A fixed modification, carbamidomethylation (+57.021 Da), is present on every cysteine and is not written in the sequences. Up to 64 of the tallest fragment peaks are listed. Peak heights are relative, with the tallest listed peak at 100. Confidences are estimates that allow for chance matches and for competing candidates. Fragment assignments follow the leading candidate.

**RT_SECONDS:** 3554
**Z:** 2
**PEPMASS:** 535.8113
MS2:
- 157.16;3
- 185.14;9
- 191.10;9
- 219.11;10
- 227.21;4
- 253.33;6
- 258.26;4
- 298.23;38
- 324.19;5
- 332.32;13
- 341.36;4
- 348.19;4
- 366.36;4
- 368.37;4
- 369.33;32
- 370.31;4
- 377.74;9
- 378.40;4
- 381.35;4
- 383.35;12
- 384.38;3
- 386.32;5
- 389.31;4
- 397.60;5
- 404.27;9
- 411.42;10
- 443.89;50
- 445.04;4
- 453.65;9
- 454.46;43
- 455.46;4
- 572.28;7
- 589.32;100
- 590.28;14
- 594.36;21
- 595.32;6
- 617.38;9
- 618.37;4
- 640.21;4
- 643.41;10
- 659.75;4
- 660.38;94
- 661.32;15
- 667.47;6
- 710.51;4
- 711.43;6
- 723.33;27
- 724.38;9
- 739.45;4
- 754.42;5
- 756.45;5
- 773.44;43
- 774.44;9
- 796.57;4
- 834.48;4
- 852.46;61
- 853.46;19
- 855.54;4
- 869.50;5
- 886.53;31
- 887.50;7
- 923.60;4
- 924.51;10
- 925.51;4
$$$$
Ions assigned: 157.16 a2 | 185.14 b2 | 258.26 y2-NH3 | 298.23 b3 | 383.35 a4 | 386.32 y3-H2O | 404.27 y3 | 411.42 b4 | 443.89 y8^2 | 572.28 y5-NH3 | 589.32 y5 | 590.28 y5 M+1 | 643.41 y6-NH3 | 660.38 y6 | 661.32 y6 M+1 | 667.47 b7 | 756.45 y7-NH3 | 773.44 y7 | 774.44 y7 M+1 | 796.57 b8 | 869.50 y8-NH3 | 886.53 y8 | 887.50 y8 M+1 | 924.51 b9 | 925.51 b9 M+1
Suggested sequence: AILLAGQEQK
Posterior probability: 99%
Could also be: none
Monoisotopic mass: 1069.6132 Da | Share of listed intensity explained: 57% | Protein's organism: Bdellovibrio bacteriovorus | Neutral mass: 1069.608 Da

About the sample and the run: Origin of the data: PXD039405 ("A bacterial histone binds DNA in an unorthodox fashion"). Conditions of this sample: organism: Bdellovibrio bacteriovorus; material: cells; extract: sucrose gradient top fraction (soluble cytosolic proteins); method: LTQ Orbitrap Velos, CID, 120 min stepped gradient. Digestion of the proteins employed trypsin. The peptide ions were fragmented by CID. Expect fragment mass errors of up to 0.5 m/z.